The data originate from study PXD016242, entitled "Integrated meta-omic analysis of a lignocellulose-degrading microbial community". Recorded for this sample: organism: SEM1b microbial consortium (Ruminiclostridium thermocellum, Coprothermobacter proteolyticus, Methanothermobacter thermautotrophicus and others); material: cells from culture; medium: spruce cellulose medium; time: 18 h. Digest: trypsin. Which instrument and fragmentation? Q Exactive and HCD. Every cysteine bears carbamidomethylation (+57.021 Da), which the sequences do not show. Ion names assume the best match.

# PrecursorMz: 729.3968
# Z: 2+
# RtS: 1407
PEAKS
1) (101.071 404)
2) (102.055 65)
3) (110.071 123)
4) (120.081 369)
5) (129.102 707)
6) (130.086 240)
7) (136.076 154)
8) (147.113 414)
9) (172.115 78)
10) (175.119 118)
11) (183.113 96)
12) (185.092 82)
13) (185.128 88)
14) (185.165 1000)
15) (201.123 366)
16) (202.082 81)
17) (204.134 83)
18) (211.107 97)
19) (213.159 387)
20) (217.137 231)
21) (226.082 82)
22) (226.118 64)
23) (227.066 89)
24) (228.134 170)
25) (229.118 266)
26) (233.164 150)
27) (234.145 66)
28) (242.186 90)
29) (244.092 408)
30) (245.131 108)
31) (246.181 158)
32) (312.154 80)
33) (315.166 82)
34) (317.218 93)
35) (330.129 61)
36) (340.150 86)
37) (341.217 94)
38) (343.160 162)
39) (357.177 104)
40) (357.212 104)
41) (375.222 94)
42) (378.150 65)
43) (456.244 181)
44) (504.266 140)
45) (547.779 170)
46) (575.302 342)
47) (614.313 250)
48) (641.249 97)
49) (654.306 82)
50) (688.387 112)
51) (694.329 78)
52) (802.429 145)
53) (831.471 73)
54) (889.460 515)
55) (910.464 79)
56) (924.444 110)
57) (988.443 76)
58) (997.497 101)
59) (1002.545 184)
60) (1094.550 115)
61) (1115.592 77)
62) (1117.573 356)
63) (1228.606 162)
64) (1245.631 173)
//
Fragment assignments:
* 147.113 = y1
* 246.181 = y2
* 375.222 = y3
* 504.266 = y4
* 575.302 = y5
* 688.387 = y6
* 802.429 = y7
* 889.460 = y8
* 1002.545 = y9
* 1117.573 = y10
* 1245.631 = y11
* 213.159 = b2
* 341.217 = b3
* 456.244 = b4
* 129.102 = y1-H2O
* 130.086 = y1-NH3
* 357.212 = y3-H2O
* 1228.606 = y11-NH3
* 614.313 = y11-H2O++
* 185.165 = a2
* 183.113 = int(IS-H2O)
* 185.128 = int(IA)
* 201.123 = int(IS)
* 202.082 = int(SN)
* 228.134 = int(VQ)
* 229.118 = int(DI)
* 244.092 = int(QD)
* 315.166 = int(ISN)
* 330.129 = int(AEE)
* 343.160 = int(VQD)
* 357.177 = int(QDI)
* 101.071 = immonium Q
* 102.055 = immonium E
Best candidate: IVQDISNIAEEVK, 99%
Molecular formula: C63H108N16O23
Precursor error: +1.2 ppm
Backbone bonds with an ion: 11 of 12